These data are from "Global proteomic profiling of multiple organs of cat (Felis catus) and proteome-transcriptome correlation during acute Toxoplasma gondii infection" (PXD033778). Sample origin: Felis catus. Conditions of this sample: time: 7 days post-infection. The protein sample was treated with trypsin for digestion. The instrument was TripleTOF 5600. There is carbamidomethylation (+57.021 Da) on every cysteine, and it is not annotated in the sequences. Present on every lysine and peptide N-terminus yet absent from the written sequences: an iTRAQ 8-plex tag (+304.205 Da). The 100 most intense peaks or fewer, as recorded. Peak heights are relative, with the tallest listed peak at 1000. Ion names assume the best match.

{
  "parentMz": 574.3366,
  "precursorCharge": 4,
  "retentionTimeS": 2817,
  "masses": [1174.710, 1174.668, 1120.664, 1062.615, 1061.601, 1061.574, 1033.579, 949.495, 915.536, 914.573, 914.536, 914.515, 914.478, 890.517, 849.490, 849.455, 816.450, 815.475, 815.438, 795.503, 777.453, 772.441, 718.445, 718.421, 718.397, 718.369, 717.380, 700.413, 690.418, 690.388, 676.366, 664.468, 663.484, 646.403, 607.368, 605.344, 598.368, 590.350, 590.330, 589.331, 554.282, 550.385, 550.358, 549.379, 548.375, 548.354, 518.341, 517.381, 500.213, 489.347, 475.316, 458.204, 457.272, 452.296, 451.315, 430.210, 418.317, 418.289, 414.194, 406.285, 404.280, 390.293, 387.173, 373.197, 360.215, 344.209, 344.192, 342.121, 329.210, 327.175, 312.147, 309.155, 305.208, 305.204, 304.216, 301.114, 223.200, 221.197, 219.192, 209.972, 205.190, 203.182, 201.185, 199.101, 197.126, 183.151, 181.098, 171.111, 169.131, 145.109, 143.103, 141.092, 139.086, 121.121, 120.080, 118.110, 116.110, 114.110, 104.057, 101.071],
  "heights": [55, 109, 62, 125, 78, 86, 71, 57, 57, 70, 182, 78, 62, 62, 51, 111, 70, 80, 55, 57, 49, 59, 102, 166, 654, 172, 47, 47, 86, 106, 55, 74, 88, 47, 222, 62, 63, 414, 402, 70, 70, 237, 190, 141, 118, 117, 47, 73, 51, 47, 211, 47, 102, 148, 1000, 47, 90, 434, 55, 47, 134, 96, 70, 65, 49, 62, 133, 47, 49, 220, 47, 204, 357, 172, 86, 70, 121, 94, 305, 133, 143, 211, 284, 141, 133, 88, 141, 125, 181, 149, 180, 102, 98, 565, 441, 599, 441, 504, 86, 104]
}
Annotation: Imm-Q (101.07); reporter (114.11); reporter (116.11); reporter (118.11); reporter (121.12); internal-GDQ (301.11); a1 (390.29); b1 (418.29); y1 (451.32); internal-PTQM (458.20); b2 (475.32); y2 (550.39); b3 (590.35); b4 (718.40); b5 (815.44); b6 (914.52); b7 (1061.60); y7 (1120.66); b8 (1174.67)
Ranked matches:
1. LGDQPVFLPTQMLVK - very strong
PTMs: only the fixed ones; Formula: C92[13C]14H176N24[15N]2O27S; Mass error: -6.8 ppm; Intensity explained: 38%; Bonds covered: 10 of 14; Protein match: receptor protein-tyrosine kinase (AXL, A0ABI7XC70); Location: 630-644; Order taken from the database: P9-L13